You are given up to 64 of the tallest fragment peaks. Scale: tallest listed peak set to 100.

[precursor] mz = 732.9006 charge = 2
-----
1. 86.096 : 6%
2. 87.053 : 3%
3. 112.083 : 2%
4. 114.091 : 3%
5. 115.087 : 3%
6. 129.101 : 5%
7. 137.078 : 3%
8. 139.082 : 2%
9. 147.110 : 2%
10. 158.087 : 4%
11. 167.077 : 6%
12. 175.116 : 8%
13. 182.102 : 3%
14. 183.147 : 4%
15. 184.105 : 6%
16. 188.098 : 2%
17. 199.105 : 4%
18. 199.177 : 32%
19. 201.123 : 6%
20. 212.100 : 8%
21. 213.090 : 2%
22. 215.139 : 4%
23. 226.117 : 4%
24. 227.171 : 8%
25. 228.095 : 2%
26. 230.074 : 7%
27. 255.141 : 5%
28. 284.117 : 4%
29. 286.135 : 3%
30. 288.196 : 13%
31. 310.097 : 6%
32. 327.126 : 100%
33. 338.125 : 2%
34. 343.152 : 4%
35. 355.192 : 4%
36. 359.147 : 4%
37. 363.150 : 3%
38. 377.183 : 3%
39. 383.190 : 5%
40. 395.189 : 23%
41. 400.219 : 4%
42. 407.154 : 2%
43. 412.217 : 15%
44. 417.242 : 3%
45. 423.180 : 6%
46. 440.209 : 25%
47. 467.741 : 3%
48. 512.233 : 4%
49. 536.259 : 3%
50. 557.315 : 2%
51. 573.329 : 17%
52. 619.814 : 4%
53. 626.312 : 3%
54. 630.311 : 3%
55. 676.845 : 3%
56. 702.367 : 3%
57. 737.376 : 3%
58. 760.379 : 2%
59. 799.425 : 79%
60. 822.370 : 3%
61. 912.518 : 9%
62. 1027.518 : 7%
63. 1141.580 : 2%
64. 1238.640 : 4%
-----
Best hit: LLPDNLPEGVELR, probability 0.98
Calculated monoisotopic mass: 1463.7984 Da | Matched intensity: 64% | Bond coverage: 9 of 12 | Residues the ladder does not order: D4-N5, G9-V10
Peak labels: imm(L/I) at 86.096 | imm(N) at 87.053 | y1 at 175.116 | a2 at 199.177 | b2 at 227.171 | int. EGV at 286.135 | y2 at 288.196 | int. PDN at 327.126 | int. PEGV at 383.190 | y7^2 at 400.219 | y3 at 417.242 | int. LPDN at 440.209 | int. PEGVE at 512.233 | b5-NH3 at 536.259 | y5 at 573.329 | y11^2 at 619.814 | y6 at 702.367 | y7 at 799.425 | y8 at 912.518 | y10 at 1141.580 | y11 at 1238.640

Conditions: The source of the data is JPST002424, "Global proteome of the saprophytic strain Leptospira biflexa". Sample conditions: organism: Leptospira biflexa; strain: serovar Patoc strain Patoc 1 (Paris); fraction: gel section 5. Digest: trypsin. Analysis was carried out on Q Exactive.